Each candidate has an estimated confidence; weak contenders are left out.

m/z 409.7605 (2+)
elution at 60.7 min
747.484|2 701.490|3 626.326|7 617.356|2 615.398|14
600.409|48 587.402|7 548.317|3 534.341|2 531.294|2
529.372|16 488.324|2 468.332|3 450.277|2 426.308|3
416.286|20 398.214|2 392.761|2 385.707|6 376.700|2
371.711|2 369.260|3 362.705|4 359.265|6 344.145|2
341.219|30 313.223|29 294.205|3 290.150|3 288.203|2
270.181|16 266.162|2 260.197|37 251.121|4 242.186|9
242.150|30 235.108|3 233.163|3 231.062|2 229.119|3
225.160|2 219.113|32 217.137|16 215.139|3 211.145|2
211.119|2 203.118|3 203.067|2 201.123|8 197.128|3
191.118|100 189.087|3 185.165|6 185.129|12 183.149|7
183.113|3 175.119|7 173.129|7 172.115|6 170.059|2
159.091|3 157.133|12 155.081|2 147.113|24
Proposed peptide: AFALGVIK
Probability: 99%
Could also be: n/a
Modifications: none; Chemical formula: C40H67N9O9; Theoretical neutral mass: 817.5062 Da; Precursor error: +0.3 ppm; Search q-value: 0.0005; Source protein: inorganic diphosphatase (PPA2, A0A3Q2I8U5); Measured neutral mass: 817.506 Da; Stretches of unproven order: none
Peak assignments:
  147.113 y1+
  157.133 int. AL-CO
  185.129 int. AL
  191.118 a2+
  219.113 b2+
  242.150 int. ALG
  242.186 y2-H2O+
  260.197 y2+
  270.181 int. LGV
  290.150 b3+
  341.219 int. ALGV
  359.265 y3+
  416.286 y4+
  529.372 y5+
  600.409 y6+
  747.484 y7+

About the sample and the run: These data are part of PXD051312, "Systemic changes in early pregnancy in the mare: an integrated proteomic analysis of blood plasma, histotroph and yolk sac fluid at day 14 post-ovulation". In terms of species, the sample is from Equus caballus. Proteolysis was carried out with trypsin. Fragmentation technique: HCD.